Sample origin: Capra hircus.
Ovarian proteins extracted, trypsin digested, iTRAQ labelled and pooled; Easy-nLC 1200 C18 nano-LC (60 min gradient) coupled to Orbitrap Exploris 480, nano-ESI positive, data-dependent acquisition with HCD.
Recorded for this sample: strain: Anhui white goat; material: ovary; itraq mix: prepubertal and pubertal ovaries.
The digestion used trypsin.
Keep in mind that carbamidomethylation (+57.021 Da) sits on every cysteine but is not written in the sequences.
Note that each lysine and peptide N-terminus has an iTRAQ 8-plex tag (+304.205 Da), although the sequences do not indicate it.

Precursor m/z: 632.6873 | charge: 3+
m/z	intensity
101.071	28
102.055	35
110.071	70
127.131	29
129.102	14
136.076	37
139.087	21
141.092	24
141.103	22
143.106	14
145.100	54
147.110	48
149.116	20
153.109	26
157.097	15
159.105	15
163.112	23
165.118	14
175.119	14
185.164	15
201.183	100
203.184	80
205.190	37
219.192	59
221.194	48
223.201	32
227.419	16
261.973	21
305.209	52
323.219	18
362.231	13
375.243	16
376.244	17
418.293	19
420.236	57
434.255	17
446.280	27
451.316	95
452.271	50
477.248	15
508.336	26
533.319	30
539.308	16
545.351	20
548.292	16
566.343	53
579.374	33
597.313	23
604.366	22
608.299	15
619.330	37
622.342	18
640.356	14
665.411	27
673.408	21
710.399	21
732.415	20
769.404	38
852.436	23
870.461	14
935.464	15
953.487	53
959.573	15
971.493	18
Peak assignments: 451.316 = y1, 566.343 = y2, 665.411 = y3, 539.308 = b2, 640.356 = b3, 769.404 = b4, 971.493 = b6, 622.342 = b3-H2O, 852.436 = b5-H2O, 953.487 = b6-H2O, 102.055 = imm(E), 305.209 = tag ion
Leading candidate: FSTETTFLVDK, almost certain
Calculated mass: 1895.0502 Da | Precursor error: -5.3 ppm | From protein: Coatomer subunit delta (ARCN1, A0A452G5I4) | Protein's organism: Capra hircus | Precursor neutral mass: 1895.040 Da | Order taken from the database: F1-S2, F7-L8